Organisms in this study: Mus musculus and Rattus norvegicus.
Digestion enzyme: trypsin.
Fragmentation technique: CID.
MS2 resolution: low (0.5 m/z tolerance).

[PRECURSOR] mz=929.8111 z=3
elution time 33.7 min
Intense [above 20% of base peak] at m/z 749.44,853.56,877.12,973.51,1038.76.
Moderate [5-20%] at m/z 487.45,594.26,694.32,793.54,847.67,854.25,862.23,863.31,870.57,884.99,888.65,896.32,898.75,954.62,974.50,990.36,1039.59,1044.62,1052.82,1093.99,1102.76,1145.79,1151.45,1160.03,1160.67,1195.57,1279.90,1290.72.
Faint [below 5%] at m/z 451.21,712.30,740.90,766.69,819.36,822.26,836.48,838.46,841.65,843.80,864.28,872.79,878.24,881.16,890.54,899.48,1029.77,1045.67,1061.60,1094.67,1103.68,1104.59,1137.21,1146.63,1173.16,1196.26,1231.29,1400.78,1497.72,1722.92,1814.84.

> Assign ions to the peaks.
y6 (594.26) | y8 +PQ (819.36) | y10 +PG (973.51) | y10++ (487.45) | y11 +A (1044.62) | y15 (1400.78) | y16 +P (1497.72) | y16++ (749.44) | y18 +PQ (1722.92) | y18++ (862.23) | y20++ +GK (954.62) | y21++ +A (990.36) | y22++ +P (1038.76) | y23++ +Q (1102.76) | y24++ +S(fo) (1160.03) | y25++ +A (1195.57) | y26++ +A (1231.29) | y27++ +P (1279.90) | y27+++ (853.56) | y28+++ +A (877.12) | b8 (712.30) | b14 (1290.72) | b19++ (872.79) | b20 +A (1814.84) | b6-H2O (451.21) | b25-H2O++ (1137.21) | y23-H2O++ or y23-NH3++ (1093.99) | y24-H2O++ or y24-NH3++ (1151.45) | y10 iso1 (974.50) | y11 iso1 (1045.67)

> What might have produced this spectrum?
GTAPAAS(fo)QPAGKPQPGPTTAPGPQPAGPPR
Conf.: 0.90

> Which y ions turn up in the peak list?
y6, y8, y10, y11, y15, y16, y18, y20, y21, y22, y23, y24, y25, y26, y27 and y28.

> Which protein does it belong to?
Protein bassoon (Bsn, O88737, Mus musculus), residues 3824 to 3853.

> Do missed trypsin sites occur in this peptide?
Zero missed sites.